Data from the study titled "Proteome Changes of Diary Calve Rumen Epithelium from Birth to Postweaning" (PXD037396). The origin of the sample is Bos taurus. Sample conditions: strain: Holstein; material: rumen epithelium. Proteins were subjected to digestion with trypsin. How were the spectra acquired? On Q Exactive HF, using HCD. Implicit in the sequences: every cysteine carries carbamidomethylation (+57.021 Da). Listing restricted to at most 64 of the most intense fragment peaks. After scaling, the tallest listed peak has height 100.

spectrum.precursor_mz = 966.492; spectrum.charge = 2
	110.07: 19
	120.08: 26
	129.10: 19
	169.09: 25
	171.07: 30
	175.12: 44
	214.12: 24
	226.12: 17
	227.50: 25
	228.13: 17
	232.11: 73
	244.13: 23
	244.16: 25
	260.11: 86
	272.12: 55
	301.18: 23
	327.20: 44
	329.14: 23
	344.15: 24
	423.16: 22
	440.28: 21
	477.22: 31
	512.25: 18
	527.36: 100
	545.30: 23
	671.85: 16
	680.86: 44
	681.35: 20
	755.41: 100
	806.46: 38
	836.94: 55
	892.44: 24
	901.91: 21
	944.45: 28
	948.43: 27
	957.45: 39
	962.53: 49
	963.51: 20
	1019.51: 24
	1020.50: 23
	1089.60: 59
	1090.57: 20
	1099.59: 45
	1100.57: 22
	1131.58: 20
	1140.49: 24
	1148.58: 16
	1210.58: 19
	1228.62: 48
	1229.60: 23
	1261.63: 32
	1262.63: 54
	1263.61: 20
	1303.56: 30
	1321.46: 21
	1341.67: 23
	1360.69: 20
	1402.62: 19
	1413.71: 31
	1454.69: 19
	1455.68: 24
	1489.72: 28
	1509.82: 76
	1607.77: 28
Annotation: 244.16 (y2+ +PK); 301.18 (y3+ +G); 962.53 (y10+); 1099.59 (y11+ +H); 1228.62 (y12+ +E); 1509.82 (y15+ +PAI); 755.41 (y15++); 836.94 (y16++ +Y); 260.11 (b2+ +CV); 423.16 (b3+ +Y); 129.10 (y1-H2O+); 232.11 (a2+); 226.12 (int(VSG-H2O)); 244.13 (int(VSG)); 110.07 (Imm-H); 120.08 (Imm-F)
Likeliest peptide: CVYPAIEHGTIVSGFGPK
Match confidence: probable, 90%
Competing matches: none
Elemental formula: C88H134N22O25S; Cleavages seen: 7 of 17; Organism: Bos taurus; Residues the ladder does not order: C1-V2, P4-I6, G9-F15, P17-K18